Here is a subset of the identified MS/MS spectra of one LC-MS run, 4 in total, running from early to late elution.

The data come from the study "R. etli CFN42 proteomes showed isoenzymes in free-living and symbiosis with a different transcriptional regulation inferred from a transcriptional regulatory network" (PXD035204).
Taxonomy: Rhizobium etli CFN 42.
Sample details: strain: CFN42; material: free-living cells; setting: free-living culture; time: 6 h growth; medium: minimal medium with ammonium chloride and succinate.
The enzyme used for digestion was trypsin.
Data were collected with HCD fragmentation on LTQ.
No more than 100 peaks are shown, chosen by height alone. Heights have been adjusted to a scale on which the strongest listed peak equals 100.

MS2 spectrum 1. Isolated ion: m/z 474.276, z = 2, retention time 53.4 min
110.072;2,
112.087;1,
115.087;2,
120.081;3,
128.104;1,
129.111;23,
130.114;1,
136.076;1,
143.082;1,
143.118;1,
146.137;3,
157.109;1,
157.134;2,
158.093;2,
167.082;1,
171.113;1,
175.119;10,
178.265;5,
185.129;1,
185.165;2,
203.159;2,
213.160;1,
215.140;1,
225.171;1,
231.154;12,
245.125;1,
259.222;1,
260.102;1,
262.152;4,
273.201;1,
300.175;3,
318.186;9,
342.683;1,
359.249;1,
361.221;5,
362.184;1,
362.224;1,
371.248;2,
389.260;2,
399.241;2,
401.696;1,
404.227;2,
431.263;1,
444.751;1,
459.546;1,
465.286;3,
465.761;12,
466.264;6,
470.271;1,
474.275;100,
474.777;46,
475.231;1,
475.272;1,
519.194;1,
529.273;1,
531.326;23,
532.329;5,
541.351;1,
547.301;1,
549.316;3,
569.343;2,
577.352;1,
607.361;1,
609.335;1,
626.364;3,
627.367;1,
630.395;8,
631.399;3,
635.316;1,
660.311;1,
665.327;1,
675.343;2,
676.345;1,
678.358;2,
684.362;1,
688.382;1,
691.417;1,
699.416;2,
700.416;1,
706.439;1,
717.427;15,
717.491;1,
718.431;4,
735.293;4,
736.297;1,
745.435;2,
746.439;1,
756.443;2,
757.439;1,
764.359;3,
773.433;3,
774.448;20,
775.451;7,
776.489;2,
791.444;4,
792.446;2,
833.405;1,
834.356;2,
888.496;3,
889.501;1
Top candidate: RLEAVGFR (confidence 99%)
Modified residues: none; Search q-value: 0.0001
Marked peaks: [(175.119, "y1"), (549.316, "y5"), (678.358, "y6"), (791.444, "y7"), (470.271, "b4"), (569.343, "b5"), (626.364, "b6"), (773.433, "b7"), (157.109, "y1-H2O"), (158.093, "y1-NH3"), (362.184, "y3-NH3"), (609.335, "b6-NH3"), (541.351, "a5"), (745.435, "a7"), (465.761, "precursor-NH3 2+"), (474.275, "precursor 2+"), (112.087, "immonium R-NH3"), (120.081, "immonium F"), (466.264, "precursor-NH3 2+ 13C"), (474.777, "precursor 2+ 13C"), (627.367, "b6 13C"), (746.439, "a7 13C"), (792.446, "y7 13C")]

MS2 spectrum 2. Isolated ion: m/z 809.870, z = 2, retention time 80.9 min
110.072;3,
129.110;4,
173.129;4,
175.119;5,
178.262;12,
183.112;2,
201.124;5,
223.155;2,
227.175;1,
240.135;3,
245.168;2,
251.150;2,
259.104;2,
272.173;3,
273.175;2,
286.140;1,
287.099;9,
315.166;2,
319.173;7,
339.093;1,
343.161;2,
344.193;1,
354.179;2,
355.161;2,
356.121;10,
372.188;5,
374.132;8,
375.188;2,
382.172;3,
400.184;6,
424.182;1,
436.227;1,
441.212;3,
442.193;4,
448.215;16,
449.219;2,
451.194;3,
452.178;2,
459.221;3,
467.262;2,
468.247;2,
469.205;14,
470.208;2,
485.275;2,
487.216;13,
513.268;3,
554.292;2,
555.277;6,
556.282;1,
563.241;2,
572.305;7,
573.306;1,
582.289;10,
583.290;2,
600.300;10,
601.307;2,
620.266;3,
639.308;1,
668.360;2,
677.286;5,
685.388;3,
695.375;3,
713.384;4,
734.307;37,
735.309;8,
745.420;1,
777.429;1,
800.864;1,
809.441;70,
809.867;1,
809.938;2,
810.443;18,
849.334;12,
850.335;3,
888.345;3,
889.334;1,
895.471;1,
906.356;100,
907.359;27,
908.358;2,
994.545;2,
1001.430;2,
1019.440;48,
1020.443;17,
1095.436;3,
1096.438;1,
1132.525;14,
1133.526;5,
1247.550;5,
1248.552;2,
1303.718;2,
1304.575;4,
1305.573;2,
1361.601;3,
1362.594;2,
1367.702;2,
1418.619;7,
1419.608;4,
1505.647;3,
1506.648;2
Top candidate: LSGGGDLLGDGGGDEGSR (confidence 99%)
Modified residues: none; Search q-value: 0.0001
Marked peaks: [(175.119, "y1"), (319.173, "y3"), (448.215, "y4"), (563.241, "y5"), (620.266, "y6"), (677.286, "y7"), (734.307, "y8"), (849.334, "y9"), (906.356, "y10"), (1019.440, "y11"), (1132.525, "y12"), (1247.550, "y13"), (1304.575, "y14"), (1361.601, "y15"), (1418.619, "y16"), (1505.647, "y17"), (201.124, "b2"), (315.166, "b4"), (372.188, "b5"), (487.216, "b6"), (600.300, "b7"), (713.384, "b8"), (888.345, "y10-H2O"), (889.334, "y10-NH3"), (1001.430, "y11-H2O"), (183.112, "b2-H2O"), (240.135, "b3-H2O"), (354.179, "b5-H2O"), (469.205, "b6-H2O"), (582.289, "b7-H2O"), (695.375, "b8-H2O"), (173.129, "a2"), (344.193, "a5"), (459.221, "a6"), (572.305, "a7"), (685.388, "a8"), (800.864, "precursor-H2O 2+"), (809.867, "precursor 2+"), (227.175, "internal LL"), (259.104, "internal SGGG"), (286.140, "internal GDL"), (287.099, "internal GGGD"), (343.161, "internal GGDL"), (449.219, "y4 13C"), (470.208, "b6-H2O 13C"), (573.306, "a7 13C"), (583.290, "b7-H2O 13C"), (601.307, "b7 13C"), (735.309, "y8 13C"), (850.335, "y9 13C"), (907.359, "y10 13C"), (908.358, "y10 13C2"), (1020.443, "y11 13C"), (1133.526, "y12 13C"), (1248.552, "y13 13C"), (1305.573, "y14 13C"), (1362.594, "y15 13C"), (1506.648, "y17 13C")]

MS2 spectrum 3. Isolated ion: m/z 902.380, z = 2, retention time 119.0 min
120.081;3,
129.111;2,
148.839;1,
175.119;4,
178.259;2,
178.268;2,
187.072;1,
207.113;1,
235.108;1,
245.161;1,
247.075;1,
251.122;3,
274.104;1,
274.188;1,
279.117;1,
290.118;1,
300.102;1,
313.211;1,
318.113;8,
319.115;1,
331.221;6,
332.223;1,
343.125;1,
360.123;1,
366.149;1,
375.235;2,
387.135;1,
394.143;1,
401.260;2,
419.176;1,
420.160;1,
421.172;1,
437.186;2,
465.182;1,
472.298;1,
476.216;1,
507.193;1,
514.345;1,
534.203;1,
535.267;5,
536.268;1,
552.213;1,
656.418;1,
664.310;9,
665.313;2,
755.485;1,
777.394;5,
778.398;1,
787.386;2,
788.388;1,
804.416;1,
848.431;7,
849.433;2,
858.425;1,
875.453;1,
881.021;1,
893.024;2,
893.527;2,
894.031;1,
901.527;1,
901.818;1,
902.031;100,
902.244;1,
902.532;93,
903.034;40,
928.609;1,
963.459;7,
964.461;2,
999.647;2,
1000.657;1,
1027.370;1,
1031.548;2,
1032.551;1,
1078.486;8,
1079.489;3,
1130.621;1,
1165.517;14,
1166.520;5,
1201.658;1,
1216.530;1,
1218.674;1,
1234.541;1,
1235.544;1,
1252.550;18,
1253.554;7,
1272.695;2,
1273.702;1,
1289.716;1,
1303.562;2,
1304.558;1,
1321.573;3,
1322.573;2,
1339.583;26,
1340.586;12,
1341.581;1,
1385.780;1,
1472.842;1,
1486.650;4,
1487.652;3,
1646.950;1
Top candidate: ADMFSSSDDAIEC(cam)TVR (confidence 99%)
Modified residues: carbamidomethylation on C13; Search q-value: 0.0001
Marked peaks: [(175.119, "y1"), (274.188, "y2"), (375.235, "y3"), (535.267, "y4"), (664.310, "y5"), (777.394, "y6"), (848.431, "y7"), (963.459, "y8"), (1078.486, "y9"), (1165.517, "y10"), (1252.550, "y11"), (1339.583, "y12"), (1486.650, "y13"), (187.072, "b2"), (318.113, "b3"), (465.182, "b4"), (552.213, "b5"), (1027.370, "b10"), (1234.541, "y11-H2O"), (1321.573, "y12-H2O"), (300.102, "b3-H2O"), (534.203, "b5-H2O"), (290.118, "a3"), (437.186, "a4"), (207.113, "internal FS-CO"), (235.108, "internal FS"), (247.075, "internal DM"), (251.122, "internal MF-CO"), (279.117, "internal MF"), (366.149, "internal MFS"), (394.143, "internal DMF"), (120.081, "immonium F"), (319.115, "b3 13C"), (536.268, "y4 13C"), (665.313, "y5 13C"), (778.398, "y6 13C"), (849.433, "y7 13C"), (964.461, "y8 13C"), (1079.489, "y9 13C"), (1166.520, "y10 13C"), (1235.544, "y11-H2O 13C"), (1253.554, "y11 13C"), (1322.573, "y12-H2O 13C"), (1340.586, "y12 13C"), (1341.581, "y12 13C2"), (1487.652, "y13 13C")]

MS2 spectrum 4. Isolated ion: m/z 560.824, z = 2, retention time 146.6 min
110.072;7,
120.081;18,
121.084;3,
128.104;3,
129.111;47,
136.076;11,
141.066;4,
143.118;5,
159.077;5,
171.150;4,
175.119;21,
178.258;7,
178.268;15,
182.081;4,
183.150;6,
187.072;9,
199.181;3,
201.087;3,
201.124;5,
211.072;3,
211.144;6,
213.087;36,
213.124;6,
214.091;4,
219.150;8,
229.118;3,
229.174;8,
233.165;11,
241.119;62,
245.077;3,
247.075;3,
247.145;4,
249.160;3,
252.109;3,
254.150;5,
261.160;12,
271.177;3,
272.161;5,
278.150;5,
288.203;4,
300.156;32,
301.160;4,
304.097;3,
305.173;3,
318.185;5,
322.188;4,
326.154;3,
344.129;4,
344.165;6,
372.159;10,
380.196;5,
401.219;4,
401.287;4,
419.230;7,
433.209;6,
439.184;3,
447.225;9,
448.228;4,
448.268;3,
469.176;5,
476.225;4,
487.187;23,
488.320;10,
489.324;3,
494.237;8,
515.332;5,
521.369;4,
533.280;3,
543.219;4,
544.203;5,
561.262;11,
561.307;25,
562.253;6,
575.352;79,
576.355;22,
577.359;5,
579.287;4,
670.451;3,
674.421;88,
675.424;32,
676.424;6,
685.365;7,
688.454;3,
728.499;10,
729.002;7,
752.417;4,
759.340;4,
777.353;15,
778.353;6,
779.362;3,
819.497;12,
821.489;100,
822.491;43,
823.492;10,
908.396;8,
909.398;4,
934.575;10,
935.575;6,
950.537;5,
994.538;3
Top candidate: ADIFVSSLLR (confidence 99%)
Modified residues: none; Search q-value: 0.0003
Marked peaks: [(175.119, "y1"), (288.203, "y2"), (401.287, "y3"), (488.320, "y4"), (575.352, "y5"), (674.421, "y6"), (821.489, "y7"), (934.575, "y8"), (187.072, "b2"), (300.156, "b3"), (447.225, "b4"), (271.177, "y2-NH3"), (159.077, "a2"), (272.161, "a3"), (419.230, "a4"), (201.124, "internal SL"), (219.150, "internal FV-CO"), (229.118, "internal DI"), (233.165, "internal IF-CO"), (247.145, "internal FV"), (261.160, "internal IF"), (120.081, "immonium F"), (121.084, "immonium F 13C"), (301.160, "b3 13C"), (448.228, "b4 13C"), (489.324, "y4 13C"), (576.355, "y5 13C"), (577.359, "y5 13C2"), (675.424, "y6 13C"), (676.424, "y6 13C2"), (822.491, "y7 13C"), (823.492, "y7 13C2"), (935.575, "y8 13C")]